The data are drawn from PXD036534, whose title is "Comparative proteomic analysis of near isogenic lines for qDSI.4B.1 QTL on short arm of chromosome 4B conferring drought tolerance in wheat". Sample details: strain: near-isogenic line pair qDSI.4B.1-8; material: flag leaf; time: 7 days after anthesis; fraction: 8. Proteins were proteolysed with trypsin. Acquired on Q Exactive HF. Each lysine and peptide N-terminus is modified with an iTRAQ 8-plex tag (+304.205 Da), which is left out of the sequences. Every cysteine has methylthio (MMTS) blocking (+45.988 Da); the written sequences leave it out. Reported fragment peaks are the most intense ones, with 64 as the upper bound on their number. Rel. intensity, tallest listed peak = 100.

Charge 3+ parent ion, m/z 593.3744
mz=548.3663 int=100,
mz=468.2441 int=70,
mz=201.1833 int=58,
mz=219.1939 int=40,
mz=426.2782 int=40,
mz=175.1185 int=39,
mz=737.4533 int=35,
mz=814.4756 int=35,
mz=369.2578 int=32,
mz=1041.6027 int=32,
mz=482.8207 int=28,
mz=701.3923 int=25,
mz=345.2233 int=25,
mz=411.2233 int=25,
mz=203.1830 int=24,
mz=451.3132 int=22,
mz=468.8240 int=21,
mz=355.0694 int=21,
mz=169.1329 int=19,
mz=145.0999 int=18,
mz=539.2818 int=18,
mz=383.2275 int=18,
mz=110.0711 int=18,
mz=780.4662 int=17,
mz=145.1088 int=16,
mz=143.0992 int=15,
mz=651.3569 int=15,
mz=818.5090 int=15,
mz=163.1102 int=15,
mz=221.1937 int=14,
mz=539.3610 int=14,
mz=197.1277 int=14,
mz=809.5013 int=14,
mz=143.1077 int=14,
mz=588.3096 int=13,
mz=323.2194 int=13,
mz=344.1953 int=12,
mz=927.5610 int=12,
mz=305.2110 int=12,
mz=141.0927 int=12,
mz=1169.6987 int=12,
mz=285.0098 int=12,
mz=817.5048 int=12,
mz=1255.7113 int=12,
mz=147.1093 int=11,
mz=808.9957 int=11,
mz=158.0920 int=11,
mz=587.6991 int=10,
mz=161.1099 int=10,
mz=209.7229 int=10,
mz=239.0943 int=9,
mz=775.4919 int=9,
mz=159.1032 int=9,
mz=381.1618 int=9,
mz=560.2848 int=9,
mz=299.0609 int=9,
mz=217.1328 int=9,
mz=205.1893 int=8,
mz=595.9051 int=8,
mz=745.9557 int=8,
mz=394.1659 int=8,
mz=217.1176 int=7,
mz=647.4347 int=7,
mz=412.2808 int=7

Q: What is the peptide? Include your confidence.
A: KNILLNEGIR (99%)

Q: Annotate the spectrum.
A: 158.0920 is y1-NH3; 175.1185 is y1; 305.2110 is cleaved tag; 345.2233 is y3; 369.2578 is b1²⁺; 426.2782 is b2²⁺; 482.8207 is b3²⁺; 539.3610 is b4²⁺; 587.6991 is precursor-NH3³⁺; 588.3096 is y5; 595.9051 is b5²⁺; 701.3923 is y6; 737.4533 is b8-NH3²⁺; 745.9557 is b8²⁺; 814.4756 is y7; 927.5610 is y8; 1041.6027 is y9

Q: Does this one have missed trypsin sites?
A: 1, on the C-terminal side of K1.